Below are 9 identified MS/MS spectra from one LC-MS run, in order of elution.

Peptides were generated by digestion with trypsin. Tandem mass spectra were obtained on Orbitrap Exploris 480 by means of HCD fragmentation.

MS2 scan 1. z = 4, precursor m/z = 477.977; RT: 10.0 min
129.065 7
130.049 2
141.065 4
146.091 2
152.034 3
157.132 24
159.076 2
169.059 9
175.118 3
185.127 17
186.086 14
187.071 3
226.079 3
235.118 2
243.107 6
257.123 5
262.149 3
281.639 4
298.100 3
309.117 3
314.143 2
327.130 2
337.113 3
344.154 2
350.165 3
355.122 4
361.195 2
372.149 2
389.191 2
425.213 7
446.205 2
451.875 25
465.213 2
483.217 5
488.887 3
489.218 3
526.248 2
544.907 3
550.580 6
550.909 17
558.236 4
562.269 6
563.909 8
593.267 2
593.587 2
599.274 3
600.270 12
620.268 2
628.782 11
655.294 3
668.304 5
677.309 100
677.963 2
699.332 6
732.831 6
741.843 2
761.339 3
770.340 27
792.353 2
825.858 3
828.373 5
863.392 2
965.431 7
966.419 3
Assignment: IAGQGEPGPHHEHHYSR
Confidence: 0.99
Explained intensity: 79%
Residues the ladder does not order: G3-Q4, G5-E6, P9-H10
What each peak is:
y11(2+) 677.309
y13(2+) 770.340
y11(3+) 451.875
a2 157.132
b2 185.127
internal-GQ 186.086
y9(2+) 600.270
y10(2+) 628.782
internal-GE-H2O 169.059
internal-AG 129.065
y7 965.431
y3 425.213
internal-GQG 243.107
y5 699.332
y12-H2O(2+) 732.831
y4 562.269
y6 828.373
y7(2+) 483.217
y11-H2O(2+) 668.304
internal-AGQ 257.123
y4(2+) 281.639
y1 175.118
y14-NH3(2+) 825.858
y5(2+) 350.165
internal-GE 187.071
internal-PGPHHE 655.294
y16(3+) 599.274
y2 262.149
y13-H2O(2+) 761.339
internal-PGPH 389.191
internal-GE-CO 159.076
internal-AGQG 314.143
internal-GQGE 372.149
internal-PGPHH 526.248
internal-PH 235.118
y10-NH3(2+) 620.268

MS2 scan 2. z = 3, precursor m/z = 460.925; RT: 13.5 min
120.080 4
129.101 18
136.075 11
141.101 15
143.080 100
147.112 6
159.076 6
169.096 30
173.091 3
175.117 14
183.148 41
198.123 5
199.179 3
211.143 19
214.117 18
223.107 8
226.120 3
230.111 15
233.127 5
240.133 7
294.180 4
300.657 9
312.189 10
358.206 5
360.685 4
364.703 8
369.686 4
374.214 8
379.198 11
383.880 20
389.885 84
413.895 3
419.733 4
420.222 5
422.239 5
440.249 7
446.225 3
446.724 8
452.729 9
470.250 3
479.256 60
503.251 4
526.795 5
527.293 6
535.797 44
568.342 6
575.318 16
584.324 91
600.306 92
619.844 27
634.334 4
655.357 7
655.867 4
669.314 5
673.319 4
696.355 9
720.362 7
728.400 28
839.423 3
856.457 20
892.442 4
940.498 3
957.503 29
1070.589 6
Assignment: AAAPLTQKPEQAR
Confidence: 0.99
Explained intensity: 82%
Residues the ladder does not order: Q11-A12
What each peak is:
b2 143.080
y5 600.306
y10(2+) 584.324
y10(3+) 389.885
y8(2+) 479.256
y9(2+) 535.797
internal-PL-CO 183.148
internal-AP 169.096
y8 957.503
y6 728.400
y11(2+) 619.844
y7 856.457
internal-PL 211.143
b3 214.117
y10-H2O(2+) 575.318
internal-TQ 230.111
internal-AP-CO 141.101
y1 175.117
internal-PLT 312.189
y5(2+) 300.657
y6(2+) 364.703
y3 374.214
internal-AAP 240.133
internal-PLTQ 440.249
y12(2+) 655.357
y9-H2O(2+) 13C 527.293
internal-PLTQK 568.342
y9 1070.589
y9-H2O(2+) 526.795
internal-TQK 358.206
y7-NH3(2+) 420.222
internal-PLT-H2O 294.180
y4 503.251
y7-NH3 839.423
y8-H2O(2+) 470.250

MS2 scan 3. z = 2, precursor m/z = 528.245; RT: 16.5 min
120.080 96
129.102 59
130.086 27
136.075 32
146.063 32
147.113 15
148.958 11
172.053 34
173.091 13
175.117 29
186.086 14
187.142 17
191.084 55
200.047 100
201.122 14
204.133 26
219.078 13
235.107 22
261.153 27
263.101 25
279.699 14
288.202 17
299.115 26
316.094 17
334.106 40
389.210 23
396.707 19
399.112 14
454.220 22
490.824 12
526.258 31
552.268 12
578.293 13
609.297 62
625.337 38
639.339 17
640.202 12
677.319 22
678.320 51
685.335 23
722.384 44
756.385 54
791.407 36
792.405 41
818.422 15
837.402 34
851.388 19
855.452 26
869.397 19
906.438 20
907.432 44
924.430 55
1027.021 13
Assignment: MSDLGYQNK
Confidence: 0.99
Explained intensity: 38%
Residues the ladder does not order: none
What each peak is:
y5 609.297
y1-H2O 129.102
a2 191.084
y8 924.430
y6 722.384
y8-NH3 907.432
b3 334.106
y7 837.402
immonium Y 136.075
y2 261.153
y1-NH3 130.086
y3 389.210
y8-NH3(2+) 454.220
y8-H2O 906.438
b3-H2O 316.094
y1 147.113
b2 219.078
y4 552.268

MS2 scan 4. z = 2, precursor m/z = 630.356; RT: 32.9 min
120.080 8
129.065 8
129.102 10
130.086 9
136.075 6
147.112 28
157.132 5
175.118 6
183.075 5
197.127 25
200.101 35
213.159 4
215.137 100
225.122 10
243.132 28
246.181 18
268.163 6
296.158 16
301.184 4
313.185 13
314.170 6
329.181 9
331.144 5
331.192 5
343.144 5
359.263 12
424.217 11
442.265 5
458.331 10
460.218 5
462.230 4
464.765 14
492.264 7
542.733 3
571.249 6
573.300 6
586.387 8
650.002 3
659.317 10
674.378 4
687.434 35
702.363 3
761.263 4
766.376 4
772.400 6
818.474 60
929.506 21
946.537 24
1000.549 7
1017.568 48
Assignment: EIAQMTQVIVK
Confidence: 0.99
Explained intensity: 79%
Residues the ladder does not order: E1-I2
What each peak is:
a2 215.137
y7 818.474
y9 1017.568
y6 687.434
internal-AQ 200.101
b2 243.132
y1 147.112
y8 946.537
y8-NH3 929.506
y2 246.181
b3-H2O 296.158
y8-H2O(2+) 464.765
internal-IAQ 313.185
y3 359.263
b4-H2O 424.217
y4 458.331
y1-H2O 129.102
b2-H2O 225.122
y1-NH3 130.086
internal-TQV 329.181
y5 586.387
y9-NH3 1000.549
b3 314.170
internal-MTQV 460.218
internal-TQVI 442.265
internal-VI 213.159

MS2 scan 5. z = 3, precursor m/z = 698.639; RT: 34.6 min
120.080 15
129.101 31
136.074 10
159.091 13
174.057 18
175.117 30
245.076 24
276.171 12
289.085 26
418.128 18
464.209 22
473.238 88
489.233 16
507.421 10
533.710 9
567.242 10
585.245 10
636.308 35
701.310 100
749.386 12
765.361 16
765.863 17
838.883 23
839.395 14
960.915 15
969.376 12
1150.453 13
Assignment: (+42.01)-MDEFKPEDDLRPDSSDR
Confidence: 0.99
Explained intensity: 67%
Residues the ladder does not order: P6-D9, L10-D13, S14-D16
What each peak is:
y12(2+) 701.310
y8(2+) 473.238
y1 175.117
b2 289.085
internal-DE 245.076
y14(2+) 838.883
y4 464.209
b3 418.128
b1 174.057
y13(2+) 13C 765.863
y13(2+) 765.361
immonium F 120.080
y16(2+) 960.915

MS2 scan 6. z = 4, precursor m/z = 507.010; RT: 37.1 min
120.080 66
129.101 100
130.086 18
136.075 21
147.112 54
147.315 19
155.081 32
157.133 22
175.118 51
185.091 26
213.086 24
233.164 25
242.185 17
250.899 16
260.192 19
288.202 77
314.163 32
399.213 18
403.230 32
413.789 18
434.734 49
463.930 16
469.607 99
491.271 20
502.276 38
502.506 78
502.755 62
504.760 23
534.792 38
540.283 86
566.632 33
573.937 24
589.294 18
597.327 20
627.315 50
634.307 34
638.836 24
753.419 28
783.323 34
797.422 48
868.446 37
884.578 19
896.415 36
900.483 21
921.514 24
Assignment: QAEADRELMLAGISHDLR
Confidence: 0.90
Explained intensity: 45%
Residues the ladder does not order: Q1-M9, G12-I13
What each peak is:
y4 540.283
prec-H2O(4+) 502.506
y2 288.202
prec-NH3(4+) 502.755
y1 175.118
y5 627.315
y8(2+) 434.734
y7 797.422
y8 868.446
b8-NH3 896.415
b12-H2O(2+) 634.307
b7-NH3 783.323
y5(2+) 314.163
y3 403.230
y9(2+) 491.271
y7(2+) 399.213

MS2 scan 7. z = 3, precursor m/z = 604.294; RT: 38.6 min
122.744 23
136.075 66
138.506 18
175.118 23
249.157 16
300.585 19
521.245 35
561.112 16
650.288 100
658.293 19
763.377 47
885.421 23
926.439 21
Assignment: KNGDLELDYIESVC(+57.02)R
Confidence: 0.90
Explained intensity: 74%
Residues the ladder does not order: K1-D8, S12-C14
What each peak is:
y5 650.288
immonium Y 136.075
y6 763.377
y4 521.245
b8 885.421
y1 175.118
y7 926.439

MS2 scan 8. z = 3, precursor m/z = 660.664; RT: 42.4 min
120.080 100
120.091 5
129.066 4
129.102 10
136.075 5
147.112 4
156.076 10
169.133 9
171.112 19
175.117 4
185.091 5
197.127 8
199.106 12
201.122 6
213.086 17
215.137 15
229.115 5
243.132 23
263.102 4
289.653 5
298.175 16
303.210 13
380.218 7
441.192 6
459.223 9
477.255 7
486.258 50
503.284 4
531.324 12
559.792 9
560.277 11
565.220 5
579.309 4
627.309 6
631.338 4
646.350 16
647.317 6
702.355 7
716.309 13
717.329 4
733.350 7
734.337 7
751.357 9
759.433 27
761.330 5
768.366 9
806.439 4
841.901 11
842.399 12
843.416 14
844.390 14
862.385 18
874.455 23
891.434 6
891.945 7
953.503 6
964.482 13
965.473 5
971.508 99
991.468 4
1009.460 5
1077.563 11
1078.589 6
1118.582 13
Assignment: TPVFDSSQFPDLDLDRK
Confidence: 0.99
Explained intensity: 74%
Residues the ladder does not order: T1-P2, L14-D15
What each peak is:
immonium F 120.080
y8 971.508
y8(2+) 486.258
y6 759.433
y7 874.455
a2 171.112
b8 862.385
internal-PD 213.086
y5 646.350
b3 298.175
b8-H2O 844.390
y2 303.210
y9 1118.582
y4 531.324
b2 199.106
y14(2+) 13C 842.399
b5 560.277
y14(2+) 841.901
y1-H2O 129.102
internal-PV-CO 169.133
y9(2+) 559.792
internal-PVFD 459.223
y13(2+) 768.366
internal-PV 197.127
y6(2+) 380.218
y8-H2O(2+) 477.255
b7 734.337
internal-PDLD 441.192
internal-DL-CO 201.122
y8-H2O 953.503
y15(2+) 891.434
internal-DL 229.115
b9 1009.460
internal-PD-CO 185.091
internal-FD 263.102
y1 147.112

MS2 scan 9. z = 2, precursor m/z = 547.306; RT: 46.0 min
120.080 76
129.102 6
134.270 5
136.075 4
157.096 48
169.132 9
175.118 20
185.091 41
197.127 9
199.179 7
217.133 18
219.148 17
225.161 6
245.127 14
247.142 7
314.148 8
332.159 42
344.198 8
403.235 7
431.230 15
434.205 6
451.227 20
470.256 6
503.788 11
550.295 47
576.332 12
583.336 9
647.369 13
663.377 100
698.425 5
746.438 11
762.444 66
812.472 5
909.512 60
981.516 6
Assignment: SPFVLVFER
Confidence: 0.99
Explained intensity: 83%
Residues the ladder does not order: F7-E8
What each peak is:
y5 663.377
immonium F 120.080
y6 762.444
y7 909.512
a2 157.096
y4 550.295
b3 332.159
b2 185.091
y3 451.227
y1 175.118
internal-PF-CO 217.133
internal-FV-CO 219.148
b4 431.230
internal-PF 245.127
y8(2+) 503.788
b3-H2O 314.148
internal-FV 247.142
y3-NH3 434.205